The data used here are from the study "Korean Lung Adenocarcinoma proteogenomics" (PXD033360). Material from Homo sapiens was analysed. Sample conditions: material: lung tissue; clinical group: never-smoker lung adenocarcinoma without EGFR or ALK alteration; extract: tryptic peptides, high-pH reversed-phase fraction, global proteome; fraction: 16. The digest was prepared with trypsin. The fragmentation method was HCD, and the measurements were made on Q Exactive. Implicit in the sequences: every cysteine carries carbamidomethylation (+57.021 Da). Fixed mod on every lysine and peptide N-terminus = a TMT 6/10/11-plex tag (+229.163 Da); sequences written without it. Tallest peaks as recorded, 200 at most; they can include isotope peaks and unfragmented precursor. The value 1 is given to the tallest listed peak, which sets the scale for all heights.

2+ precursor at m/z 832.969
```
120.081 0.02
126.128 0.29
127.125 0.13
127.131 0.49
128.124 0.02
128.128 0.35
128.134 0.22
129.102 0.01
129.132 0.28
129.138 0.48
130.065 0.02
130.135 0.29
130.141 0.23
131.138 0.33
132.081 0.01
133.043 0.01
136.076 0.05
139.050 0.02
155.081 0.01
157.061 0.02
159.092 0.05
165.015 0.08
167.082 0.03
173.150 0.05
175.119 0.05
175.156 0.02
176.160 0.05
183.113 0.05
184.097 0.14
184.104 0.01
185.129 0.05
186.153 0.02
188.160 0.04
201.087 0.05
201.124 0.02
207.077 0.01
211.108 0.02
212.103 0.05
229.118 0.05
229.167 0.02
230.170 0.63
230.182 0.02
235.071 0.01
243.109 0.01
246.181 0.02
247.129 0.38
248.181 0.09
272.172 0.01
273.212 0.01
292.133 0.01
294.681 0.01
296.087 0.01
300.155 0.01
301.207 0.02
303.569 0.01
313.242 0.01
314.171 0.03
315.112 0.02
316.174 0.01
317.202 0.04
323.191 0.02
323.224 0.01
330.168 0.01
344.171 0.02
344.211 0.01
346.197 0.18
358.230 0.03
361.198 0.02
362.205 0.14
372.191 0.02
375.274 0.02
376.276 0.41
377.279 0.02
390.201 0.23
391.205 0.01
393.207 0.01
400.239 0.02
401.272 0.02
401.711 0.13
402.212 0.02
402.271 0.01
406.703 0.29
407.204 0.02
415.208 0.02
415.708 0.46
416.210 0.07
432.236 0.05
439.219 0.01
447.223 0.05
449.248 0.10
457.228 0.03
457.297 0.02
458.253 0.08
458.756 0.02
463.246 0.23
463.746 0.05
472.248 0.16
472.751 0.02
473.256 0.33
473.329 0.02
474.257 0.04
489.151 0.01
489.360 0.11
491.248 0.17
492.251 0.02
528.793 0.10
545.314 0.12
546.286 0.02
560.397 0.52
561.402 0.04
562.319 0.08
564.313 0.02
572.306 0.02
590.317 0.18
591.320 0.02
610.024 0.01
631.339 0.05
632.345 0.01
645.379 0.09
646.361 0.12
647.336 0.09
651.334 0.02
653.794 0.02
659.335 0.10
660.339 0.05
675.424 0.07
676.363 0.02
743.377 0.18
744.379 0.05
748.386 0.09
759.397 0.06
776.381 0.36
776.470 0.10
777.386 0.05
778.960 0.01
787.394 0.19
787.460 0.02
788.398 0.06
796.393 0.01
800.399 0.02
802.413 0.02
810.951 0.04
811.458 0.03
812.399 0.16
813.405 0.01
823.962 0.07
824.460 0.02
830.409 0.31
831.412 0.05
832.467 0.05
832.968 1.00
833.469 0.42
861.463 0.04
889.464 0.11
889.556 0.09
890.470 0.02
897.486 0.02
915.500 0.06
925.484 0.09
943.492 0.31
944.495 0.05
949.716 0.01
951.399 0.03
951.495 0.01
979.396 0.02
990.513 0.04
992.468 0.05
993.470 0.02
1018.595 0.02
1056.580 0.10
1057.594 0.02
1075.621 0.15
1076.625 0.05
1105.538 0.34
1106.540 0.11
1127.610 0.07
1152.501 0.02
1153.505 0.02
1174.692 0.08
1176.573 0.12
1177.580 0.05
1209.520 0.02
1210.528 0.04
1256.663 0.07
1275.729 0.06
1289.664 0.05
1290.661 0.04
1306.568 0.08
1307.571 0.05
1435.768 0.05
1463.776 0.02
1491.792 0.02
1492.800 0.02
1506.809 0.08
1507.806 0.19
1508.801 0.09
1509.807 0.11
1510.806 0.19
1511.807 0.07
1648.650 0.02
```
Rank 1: CTVGEITDALK [confident]
Mods: only the fixed ones | Formula: C66[13C]8H127N15[15N]2O23S | Monoisotopic mass: 1663.9221 Da | Share of listed intensity explained: 53% | Bonds covered: 10 of 10 | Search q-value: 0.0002 | Source protein: Methylmalonyl-CoA mutase, mitochondrial (MMUT, P22033) | Species: Homo sapiens | Residues the ladder does not order: none
Annotation: 832.968 [parent++], 230.170 [cleaved tag], 560.397 [y3+], 127.131 [tag reporter], 129.138 [tag reporter], 833.469 [parent++ 13C], 376.276 [y1+], 776.381 [b5+], 128.128 [tag reporter], 1105.538 [b8+], 131.138 [tag reporter], 130.135 [tag reporter], 126.128 [tag reporter], 129.132 [tag reporter], 390.201 [b1+], 130.141 [tag reporter], 128.134 [tag reporter], 590.317 [b3+], 491.248 [b2+], 1075.621 [y8+], 362.205 [a1+], 127.125 [tag reporter], 1176.573 [b9+], 889.464 [b6+], 489.360 [y2+], 1106.540 [b8+ 13C], 776.470 [y5+], 647.336 [b4+], 748.386 [a5+], 889.556 [y6+], 1174.692 [y9+], 562.319 [a3+], 675.424 [y4+], 823.962 [parent-H2O++], 1275.729 [y10+], 1289.664 [b10+], 777.386 [b5+ 13C], 1177.580 [b9+ 13C], 1076.625 [y8+ 13C], 1290.661 [b10+ 13C], 561.402 [y3+ 13C], 990.513 [b7+], 824.460 [parent-H2O++ 13C], 591.320 [b3+ 13C], 377.279 [y1+ 13C], 572.306 [b3-H2O+], 1018.595 [y7+], 128.124 [tag reporter], 890.470 [b6+ 13C], 492.251 [b2+ 13C], 133.043 [imm. C(cam)], 391.205 [b1+ 13C], 330.168 [int. ITD], 300.155 [int. GEI]